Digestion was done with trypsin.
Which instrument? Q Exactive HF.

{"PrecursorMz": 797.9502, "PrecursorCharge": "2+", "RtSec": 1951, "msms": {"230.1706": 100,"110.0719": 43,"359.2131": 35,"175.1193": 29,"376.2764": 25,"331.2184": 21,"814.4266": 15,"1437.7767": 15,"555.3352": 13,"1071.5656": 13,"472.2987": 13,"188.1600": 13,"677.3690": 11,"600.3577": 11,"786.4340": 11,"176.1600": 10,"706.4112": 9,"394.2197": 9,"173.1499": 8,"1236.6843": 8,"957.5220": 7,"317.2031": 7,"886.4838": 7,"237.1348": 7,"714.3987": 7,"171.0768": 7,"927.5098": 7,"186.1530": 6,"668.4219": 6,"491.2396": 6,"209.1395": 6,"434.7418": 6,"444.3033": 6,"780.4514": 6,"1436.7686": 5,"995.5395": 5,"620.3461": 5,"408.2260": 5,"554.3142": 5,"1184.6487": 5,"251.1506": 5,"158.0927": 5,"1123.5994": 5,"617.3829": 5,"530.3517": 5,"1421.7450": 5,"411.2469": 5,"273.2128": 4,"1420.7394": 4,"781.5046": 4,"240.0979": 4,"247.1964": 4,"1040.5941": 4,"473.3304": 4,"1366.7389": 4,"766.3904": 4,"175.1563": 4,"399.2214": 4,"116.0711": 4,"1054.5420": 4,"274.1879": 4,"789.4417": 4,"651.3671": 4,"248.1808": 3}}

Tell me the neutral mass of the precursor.
1593.886 Da, where the mass equals 2 times (m/z − 1.00728).

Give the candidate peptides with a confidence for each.
(+229.16)-ELQNTAANLHVR
Confidence: 99%

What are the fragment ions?
110.0719 is imm. H, 158.0927 is y_1-NH3, 175.1193 is y_1, 230.1706 is tag ion, 274.1879 is y_2, 331.2184 is a_1, 359.2131 is b_1, 394.2197 is y_3-NH3, 411.2469 is y_3, 444.3033 is a_2, 472.2987 is b_2, 600.3577 is b_3, 714.3987 is b_4, 780.4514 is y_7, 789.4417 is prec-NH3(2+), 886.4838 is b_6, 957.5220 is b_7, 995.5395 is y_9, 1054.5420 is b_8-NH3, 1071.5656 is b_8, 1123.5994 is y_10, 1184.6487 is b_9, 1236.6843 is y_11

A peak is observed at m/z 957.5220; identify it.
m/z: 957.5220 | Ion: b_7 | Description: the first 7 residues (ELQNTAA), charge 1+